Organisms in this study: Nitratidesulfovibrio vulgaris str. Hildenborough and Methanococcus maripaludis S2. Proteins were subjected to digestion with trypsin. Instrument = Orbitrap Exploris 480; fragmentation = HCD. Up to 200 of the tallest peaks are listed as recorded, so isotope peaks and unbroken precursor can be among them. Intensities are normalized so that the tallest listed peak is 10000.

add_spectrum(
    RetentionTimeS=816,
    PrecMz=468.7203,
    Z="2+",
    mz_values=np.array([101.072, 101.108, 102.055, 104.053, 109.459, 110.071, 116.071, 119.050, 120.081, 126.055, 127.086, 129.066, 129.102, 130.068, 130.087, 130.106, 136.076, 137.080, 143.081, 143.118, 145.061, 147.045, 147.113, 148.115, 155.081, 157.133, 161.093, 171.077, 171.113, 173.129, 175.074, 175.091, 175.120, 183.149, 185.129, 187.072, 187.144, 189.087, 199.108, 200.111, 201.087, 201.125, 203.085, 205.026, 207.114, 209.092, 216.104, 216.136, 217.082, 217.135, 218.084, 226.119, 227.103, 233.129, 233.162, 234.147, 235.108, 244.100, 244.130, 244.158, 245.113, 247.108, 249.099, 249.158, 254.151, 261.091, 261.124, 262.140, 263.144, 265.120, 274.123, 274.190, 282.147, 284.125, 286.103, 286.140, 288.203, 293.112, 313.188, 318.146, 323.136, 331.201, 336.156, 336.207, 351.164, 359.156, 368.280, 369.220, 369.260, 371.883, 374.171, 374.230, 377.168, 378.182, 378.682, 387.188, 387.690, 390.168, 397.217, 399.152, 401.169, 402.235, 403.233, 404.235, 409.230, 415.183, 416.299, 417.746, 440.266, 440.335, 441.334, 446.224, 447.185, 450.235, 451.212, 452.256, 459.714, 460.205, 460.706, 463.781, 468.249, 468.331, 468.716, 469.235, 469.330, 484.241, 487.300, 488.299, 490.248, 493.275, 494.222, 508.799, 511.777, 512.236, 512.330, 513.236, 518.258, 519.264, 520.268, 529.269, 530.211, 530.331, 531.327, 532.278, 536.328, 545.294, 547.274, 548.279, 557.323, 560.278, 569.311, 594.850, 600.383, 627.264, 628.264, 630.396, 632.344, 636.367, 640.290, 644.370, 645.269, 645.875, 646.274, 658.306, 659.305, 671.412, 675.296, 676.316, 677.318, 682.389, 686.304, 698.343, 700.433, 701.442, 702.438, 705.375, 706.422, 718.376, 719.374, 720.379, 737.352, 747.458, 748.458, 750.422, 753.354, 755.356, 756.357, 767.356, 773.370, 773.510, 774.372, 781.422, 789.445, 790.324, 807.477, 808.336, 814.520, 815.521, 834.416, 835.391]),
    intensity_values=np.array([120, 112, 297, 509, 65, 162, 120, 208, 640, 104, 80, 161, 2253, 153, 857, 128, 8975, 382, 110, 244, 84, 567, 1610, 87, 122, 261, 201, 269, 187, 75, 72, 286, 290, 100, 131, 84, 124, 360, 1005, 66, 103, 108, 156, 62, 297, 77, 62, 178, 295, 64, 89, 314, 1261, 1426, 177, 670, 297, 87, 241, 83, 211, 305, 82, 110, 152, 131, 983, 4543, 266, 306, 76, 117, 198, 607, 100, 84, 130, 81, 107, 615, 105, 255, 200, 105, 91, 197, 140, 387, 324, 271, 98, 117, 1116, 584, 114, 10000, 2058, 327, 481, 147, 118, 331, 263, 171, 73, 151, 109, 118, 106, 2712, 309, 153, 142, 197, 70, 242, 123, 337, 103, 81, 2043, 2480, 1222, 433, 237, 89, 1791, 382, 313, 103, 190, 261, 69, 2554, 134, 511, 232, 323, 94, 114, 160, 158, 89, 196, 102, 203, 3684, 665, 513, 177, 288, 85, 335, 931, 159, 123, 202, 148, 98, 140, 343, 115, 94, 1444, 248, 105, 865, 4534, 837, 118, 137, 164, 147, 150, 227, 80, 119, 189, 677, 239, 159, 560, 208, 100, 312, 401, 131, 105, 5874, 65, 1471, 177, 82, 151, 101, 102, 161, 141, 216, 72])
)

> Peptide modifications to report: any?
No, none to report.

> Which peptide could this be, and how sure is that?
YPEGIDDK
Est. probability: 99%

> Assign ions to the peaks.
mz,ion
101.11,immonium K
102.06,immonium E
129.10,y_1-H2O
130.09,y_1-NH3
130.11,y_1-H2O iso1
136.08,immonium Y
137.08,immonium Y iso1
143.12,int GI-CO
147.11,y_1
148.12,y_1 iso1
171.11,int GI
187.07,int EG
199.11,int PE-CO
200.11,int PE-CO iso1
209.09,int PE-H2O
227.10,int PE
233.13,a_2
244.13,y_2-H2O
245.11,y_2-NH3
261.12,b_2
262.14,y_2
263.14,y_2 iso1
284.13,int PEG
286.14,int GID
359.16,y_3-H2O
377.17,y_3
378.18,y_7-H2O(2+)
378.68,y_7-H2O(2+) iso1
387.19,y_7(2+)
387.69,y_7(2+) iso1
390.17,b_3
401.17,int GIDD
415.18,int EGID
447.19,b_4
459.71,precursor-H2O(2+)
460.21,precursor-NH3(2+)
460.71,precursor-NH3(2+) iso1
490.25,y_4
512.24,int PEGID
513.24,int PEGID iso1
532.28,a_5
547.27,y_5
548.28,y_5 iso1
560.28,b_5
627.26,int PEGIDD
628.26,int PEGIDD iso1
658.31,y_6-H2O
659.31,y_6-H2O iso1
675.30,b_6
676.32,y_6
677.32,y_6 iso1
755.36,y_7-H2O
756.36,y_7-H2O iso1
773.37,y_7
774.37,y_7 iso1
790.32,b_7

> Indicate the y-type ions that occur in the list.
y1, y2, y3, y4, y5, y6 and y7.